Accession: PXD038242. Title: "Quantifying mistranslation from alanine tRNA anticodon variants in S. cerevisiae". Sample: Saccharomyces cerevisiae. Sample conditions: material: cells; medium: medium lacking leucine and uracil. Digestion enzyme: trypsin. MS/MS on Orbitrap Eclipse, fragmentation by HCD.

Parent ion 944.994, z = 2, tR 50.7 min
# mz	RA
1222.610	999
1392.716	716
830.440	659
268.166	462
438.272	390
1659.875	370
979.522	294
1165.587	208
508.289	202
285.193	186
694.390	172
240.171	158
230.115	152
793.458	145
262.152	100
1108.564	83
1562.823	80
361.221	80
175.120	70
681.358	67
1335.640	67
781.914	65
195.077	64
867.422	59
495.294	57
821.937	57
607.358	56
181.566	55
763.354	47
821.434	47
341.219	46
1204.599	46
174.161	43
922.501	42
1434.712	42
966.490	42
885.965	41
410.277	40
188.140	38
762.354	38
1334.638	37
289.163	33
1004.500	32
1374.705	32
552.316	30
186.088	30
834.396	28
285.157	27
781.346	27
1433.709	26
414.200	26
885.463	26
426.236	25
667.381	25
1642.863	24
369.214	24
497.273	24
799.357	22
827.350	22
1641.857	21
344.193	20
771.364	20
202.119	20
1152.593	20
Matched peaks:
175.120	y1
202.119	a2
230.115	b2
240.171	int PK(+42.01)-28
262.152	y2
268.166	int PK(+42.01)
285.157	int K(+42.01)GG
341.219	int K(+42.01)K(+42.01)
344.193	y3-17
361.221	y3
414.200	int K(+42.01)GGE
438.272	int PK(+42.01)K(+42.01)
495.294	int PK(+42.01)K(+42.01)G
497.273	b4
508.289	y4
552.316	int PK(+42.01)K(+42.01)GG
607.358	y5
667.381	b5
681.358	int PK(+42.01)K(+42.01)GGE
694.390	y6
781.914	y14^2+
793.458	y7
821.434	y15-18^2+
821.937	y15-18^2+ 13C
830.440	y15^2+
885.463	y16-18^2+
885.965	y16-17^2+
922.501	y8
979.522	y9
1108.564	y10
1165.587	y11
1204.599	y12-18
1222.610	y12
1374.705	y13-18
1392.716	y13
1562.823	y14
1641.857	y15-18
1642.863	y15-17
1659.875	y15
First choice: TQPK(+42.01)K(+42.01)GGEGEVSVFVSR
Chance of being right: 0.90
Alternatives: n/a
Modified residues: acetylation on K4 and acetylation on K5 | Elemental formula: C82H133N23O28 | Theoretical neutral mass: 1887.9690 Da | Intensity explained: 85% | Protein match: Lysine--tRNA ligase, cytoplasmic (KRS1, P15180) | Protein positions: 189-205 | Protein's organism: Saccharomyces cerevisiae | Observed mass: 1887.973 Da